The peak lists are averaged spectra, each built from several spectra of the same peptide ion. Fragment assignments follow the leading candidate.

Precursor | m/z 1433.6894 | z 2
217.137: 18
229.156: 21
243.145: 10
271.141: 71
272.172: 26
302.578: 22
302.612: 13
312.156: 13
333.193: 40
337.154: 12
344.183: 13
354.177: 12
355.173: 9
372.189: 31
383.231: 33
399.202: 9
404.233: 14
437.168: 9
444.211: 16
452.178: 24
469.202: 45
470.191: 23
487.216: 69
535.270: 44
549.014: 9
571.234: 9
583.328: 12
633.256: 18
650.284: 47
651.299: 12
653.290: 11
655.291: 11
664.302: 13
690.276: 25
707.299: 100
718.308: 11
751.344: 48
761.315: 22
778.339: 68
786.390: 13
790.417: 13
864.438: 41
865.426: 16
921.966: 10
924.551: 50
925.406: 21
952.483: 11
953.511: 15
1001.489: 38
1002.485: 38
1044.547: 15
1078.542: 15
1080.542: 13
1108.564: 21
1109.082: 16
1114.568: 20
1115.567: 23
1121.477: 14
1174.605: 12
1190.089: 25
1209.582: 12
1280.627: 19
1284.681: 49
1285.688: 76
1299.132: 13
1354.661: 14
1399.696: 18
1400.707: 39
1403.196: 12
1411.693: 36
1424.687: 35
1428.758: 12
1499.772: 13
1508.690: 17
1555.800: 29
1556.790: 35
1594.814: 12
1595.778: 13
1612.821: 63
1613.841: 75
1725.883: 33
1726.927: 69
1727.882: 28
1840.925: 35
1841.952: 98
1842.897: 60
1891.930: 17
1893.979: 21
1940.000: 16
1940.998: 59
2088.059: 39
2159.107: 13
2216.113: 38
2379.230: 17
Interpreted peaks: y2 +WK at 333.193, y3 +A at 404.233, y4 +M at 535.270, y5 +D at 650.284, y6 +T at 751.344, y7 +I at 864.438, y8 +H at 1001.489, y9 +L at 1114.568, y11 +GL at 1284.681, y12 +D at 1399.696, y14 +GV at 1555.800, y15 +G at 1612.821, y16 +L at 1725.883, y17 +D at 1840.925, y18 +V at 1940.000, b4 at 444.211, b6 +YG at 664.302, y15-H2O at 1594.814, y15-NH3 at 1595.778, b3-NH3 at 312.156, b7-NH3 at 718.308, p-H2O²⁺ at 1424.687, internal TDYG at 437.168, y7 M+1 at 865.426, y8 M+1 at 1002.485, y9 M+1 at 1115.567, y11 M+1 at 1285.688, y14 M+1 at 1556.790, y15 M+1 at 1613.841
Assignment: NLTDYGAF(+44.99)VDLGGVDGLLHITDMAWK
Match confidence: 0.99
Mods: nitration on F8; Matched intensity: 36%; Bond coverage: 17 of 25

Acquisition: Sample species: Escherichia coli. Fragmentation technique: HCD.